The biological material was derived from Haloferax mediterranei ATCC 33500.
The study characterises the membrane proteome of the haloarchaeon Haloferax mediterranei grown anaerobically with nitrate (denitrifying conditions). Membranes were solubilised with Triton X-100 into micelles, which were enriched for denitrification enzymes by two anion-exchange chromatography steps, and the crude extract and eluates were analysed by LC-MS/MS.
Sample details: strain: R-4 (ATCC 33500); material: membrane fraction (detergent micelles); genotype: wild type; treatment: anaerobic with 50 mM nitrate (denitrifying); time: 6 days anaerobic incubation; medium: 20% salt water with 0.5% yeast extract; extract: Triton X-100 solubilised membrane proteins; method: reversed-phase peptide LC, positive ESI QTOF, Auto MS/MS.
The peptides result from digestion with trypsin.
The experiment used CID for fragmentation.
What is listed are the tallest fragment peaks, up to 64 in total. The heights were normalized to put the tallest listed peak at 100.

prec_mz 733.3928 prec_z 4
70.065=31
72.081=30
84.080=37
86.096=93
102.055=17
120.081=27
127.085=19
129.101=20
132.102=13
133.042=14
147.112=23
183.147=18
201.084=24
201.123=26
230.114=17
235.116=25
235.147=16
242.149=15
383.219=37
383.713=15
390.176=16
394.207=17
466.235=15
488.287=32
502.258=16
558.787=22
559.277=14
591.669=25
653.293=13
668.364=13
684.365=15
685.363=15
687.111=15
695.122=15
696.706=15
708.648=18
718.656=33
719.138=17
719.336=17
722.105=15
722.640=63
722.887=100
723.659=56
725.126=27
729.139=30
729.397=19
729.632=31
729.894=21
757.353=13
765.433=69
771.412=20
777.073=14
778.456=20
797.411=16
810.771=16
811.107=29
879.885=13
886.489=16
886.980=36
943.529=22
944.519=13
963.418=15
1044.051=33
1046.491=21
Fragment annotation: 70.065 -> Imm-P, 72.081 -> Imm-V, 84.080 -> Imm-K-NH3, 86.096 -> Imm-L/I, 102.055 -> Imm-E, 129.101 -> y1-H2O, 133.042 -> Imm-C(cam), 147.112 -> y1, 383.219 -> y7++, 466.235 -> b8++, 488.287 -> y9++, 668.364 -> y6, 729.139 -> prec-NH3++++, 765.433 -> y7, 778.456 -> y14++, 886.489 -> y16++, 1044.051 -> y19++, 1046.491 -> b9
Best match: LGC(+57.02)K(+43.01)TQLSDLSEPVRVEPLPHADVVK
Confidence: 0.25
Not ruled out: (+43.01)-LGC(+57.02)KTQLSDLSEPVRVEPLPHADVVK (confidence 0.10)
Same sequence; the site is what is uncertain.
Neutral mass: 2929.542 Da